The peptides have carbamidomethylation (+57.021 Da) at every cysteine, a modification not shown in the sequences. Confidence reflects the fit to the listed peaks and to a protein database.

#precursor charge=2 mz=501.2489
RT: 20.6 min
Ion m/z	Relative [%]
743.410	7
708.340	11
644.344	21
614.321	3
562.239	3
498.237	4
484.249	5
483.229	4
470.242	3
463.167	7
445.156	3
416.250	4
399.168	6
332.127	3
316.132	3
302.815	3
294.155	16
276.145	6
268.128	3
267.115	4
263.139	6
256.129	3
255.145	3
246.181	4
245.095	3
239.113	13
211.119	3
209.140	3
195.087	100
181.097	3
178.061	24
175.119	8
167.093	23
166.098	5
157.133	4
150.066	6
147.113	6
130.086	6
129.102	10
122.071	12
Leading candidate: GHVPMSM(+15.99)VK
P(correct): 0.55
Competing matches: GHVPM(+15.99)SMVK, probability 0.40
Explained peaks for the first candidate: y_1-H2O at 129.10; y_1-NH3 at 130.09; y_1 at 147.11; a_2 at 167.09; b_2 at 195.09; y_2 at 246.18; b_3-H2O at 276.15; b_3 at 294.16; int. PMS at 316.13; y_4-CH4SO at 416.25; int. PMSM(+15.99) at 463.17; int. PMSM(+15.99)V at 562.24; y_6-CH4SO at 644.34; y_6 at 708.34; y_7-CH4SO at 743.41

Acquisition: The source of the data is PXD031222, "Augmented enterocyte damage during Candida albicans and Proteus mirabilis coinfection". The study covers Candida albicans and Proteus mirabilis HI4320. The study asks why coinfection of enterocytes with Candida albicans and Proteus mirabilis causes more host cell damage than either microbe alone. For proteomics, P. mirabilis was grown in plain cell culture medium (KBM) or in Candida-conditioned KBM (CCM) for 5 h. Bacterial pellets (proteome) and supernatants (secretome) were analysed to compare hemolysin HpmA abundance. Sample conditions: strain: HI4320; medium: KBM cell culture medium; treatment: none (unconditioned medium); time: 5 h. Cleavage enzyme: trypsin. Mass spectrometer used: Q Exactive HF.